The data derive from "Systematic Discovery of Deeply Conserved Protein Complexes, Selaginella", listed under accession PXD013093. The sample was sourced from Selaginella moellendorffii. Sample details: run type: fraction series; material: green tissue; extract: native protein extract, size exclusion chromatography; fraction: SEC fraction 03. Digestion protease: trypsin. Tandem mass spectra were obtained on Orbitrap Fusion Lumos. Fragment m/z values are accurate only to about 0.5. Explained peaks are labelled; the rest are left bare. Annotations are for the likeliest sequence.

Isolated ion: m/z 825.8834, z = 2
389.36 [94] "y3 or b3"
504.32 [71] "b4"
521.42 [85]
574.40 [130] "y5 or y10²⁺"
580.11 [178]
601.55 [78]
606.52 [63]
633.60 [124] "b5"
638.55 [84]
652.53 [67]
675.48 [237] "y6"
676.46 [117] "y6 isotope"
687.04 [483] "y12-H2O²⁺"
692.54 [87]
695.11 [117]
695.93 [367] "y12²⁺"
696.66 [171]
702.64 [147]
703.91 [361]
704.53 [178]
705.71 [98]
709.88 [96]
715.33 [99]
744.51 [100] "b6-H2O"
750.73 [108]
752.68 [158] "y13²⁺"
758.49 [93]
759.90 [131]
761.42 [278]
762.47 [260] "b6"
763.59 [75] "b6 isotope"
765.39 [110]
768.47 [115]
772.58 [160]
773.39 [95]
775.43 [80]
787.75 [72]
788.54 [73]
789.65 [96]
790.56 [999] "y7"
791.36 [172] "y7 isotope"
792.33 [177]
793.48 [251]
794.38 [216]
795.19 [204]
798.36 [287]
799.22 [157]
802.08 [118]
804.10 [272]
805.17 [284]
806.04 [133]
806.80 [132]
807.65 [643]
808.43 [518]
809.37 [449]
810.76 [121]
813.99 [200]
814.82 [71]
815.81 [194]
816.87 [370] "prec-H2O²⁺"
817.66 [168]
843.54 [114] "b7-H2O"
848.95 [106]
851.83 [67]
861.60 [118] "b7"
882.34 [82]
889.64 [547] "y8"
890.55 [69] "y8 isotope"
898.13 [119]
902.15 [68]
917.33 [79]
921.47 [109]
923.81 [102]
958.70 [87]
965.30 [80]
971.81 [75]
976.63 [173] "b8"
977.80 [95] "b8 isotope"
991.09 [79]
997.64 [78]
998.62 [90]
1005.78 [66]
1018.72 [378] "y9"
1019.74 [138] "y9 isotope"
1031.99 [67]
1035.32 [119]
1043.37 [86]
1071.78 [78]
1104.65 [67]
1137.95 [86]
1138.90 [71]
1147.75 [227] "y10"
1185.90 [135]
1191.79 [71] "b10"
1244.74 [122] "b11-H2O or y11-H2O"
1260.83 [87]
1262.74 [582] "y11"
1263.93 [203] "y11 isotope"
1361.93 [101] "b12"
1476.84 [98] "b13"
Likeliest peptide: FLQDEEVDTNAVDR
P(correct): 0.99
Competing matches: n/a
Mods: none
Molecular formula: C69H107N19O28
Theoretical neutral mass: 1649.7533 Da
Error: -0.6 ppm
Bond coverage: 11 of 13
Order not fixed by the main ion series: T9-N10, A11-V12